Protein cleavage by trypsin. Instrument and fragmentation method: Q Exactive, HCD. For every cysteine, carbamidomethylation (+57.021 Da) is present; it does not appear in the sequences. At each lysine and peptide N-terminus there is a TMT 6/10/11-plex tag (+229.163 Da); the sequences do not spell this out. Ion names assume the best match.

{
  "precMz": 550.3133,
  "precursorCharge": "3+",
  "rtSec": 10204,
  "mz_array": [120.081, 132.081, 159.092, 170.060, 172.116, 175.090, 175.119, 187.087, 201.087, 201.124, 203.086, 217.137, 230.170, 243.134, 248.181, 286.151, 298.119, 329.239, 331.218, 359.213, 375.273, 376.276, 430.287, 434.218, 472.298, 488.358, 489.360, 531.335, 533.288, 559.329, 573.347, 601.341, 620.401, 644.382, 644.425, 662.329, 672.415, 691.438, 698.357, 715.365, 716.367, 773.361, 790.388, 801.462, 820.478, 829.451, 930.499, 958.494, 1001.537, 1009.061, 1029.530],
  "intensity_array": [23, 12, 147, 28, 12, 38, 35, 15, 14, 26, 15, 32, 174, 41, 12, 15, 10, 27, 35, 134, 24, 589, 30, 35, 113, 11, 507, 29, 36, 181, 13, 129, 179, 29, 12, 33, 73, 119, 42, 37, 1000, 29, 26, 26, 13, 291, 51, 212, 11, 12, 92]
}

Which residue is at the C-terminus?
Residue: lysine (K).

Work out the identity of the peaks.
| m/z | ion |
|---|---|
| 376.28 | y1 |
| 489.36 | y2 |
| 620.40 | y3 |
| 691.44 | y4 |
| 820.48 | y5 |
| 359.21 | b1 |
| 472.30 | b2 |
| 601.34 | b3 |
| 716.37 | b4 |
| 829.45 | b5 |
| 958.49 | b6 |
| 1029.53 | b7 |
| 698.36 | b4-H2O |
| 331.22 | a1 |
| 573.35 | a3 |
| 930.50 | a6 |
| 1001.54 | a7 |
| 175.09 | internal AM-CO |
| 201.09 | internal EA |
| 203.09 | internal AM |
| 243.13 | internal LE |
| 230.17 | cleaved tag |

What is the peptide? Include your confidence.
ELEDLEAMIK
Confidence in the match: 0.99
Apparently also in the isolation window: VTEIWQEVMQR (3+, m/z 549.96): y1 175.12, b2 430.29, y3 434.22, y4 533.29, b3 559.33, y5 662.33, b4 672.42, y6 790.39